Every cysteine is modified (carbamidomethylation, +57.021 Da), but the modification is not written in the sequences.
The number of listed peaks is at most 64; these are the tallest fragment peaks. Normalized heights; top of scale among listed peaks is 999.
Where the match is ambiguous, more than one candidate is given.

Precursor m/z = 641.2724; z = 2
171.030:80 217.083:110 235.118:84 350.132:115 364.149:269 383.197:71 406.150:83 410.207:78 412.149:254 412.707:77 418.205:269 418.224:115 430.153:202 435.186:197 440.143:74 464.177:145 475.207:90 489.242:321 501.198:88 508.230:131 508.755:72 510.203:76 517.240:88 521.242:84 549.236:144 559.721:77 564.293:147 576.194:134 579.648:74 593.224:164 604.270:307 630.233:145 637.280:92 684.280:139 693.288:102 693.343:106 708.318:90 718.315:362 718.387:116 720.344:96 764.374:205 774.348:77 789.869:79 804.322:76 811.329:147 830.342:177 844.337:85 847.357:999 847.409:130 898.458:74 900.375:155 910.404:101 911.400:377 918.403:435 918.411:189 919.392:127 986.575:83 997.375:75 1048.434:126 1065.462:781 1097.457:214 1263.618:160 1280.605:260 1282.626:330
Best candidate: SEFAENDAYVH, probability 0.99
Mods: none
Precursor error: -0.5 ppm
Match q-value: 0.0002
Taxon: Escherichia coli
Peptide ends: one end was not made by the enzyme
Stretches of unproven order: S1-E2, Y9-H11
Identified fragments: 217.083 = b2, 350.132 = int(DAY), 364.149 = b3, 418.205 = y3, 430.153 = int(AEND), 435.186 = b4, 464.177 = int(NDAY), 489.242 = y4, 604.270 = y5, 718.315 = y6, 830.342 = y7-17, 847.357 = y7, 900.375 = y8-18, 918.403 = y8, 1048.434 = y9-17, 1065.462 = y9

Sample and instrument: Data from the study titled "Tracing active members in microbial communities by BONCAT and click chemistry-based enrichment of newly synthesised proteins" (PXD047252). Species in the dataset: Saccharomyces cerevisiae and Escherichia coli str. K-12 substr. W3110. Sample details: extract: newly synthesised protein eluate (amino acid-blocked streptavidin beads). Protease for the digest: trypsin. What were the spectra measured on? Bruker Daltonics timsTOF series.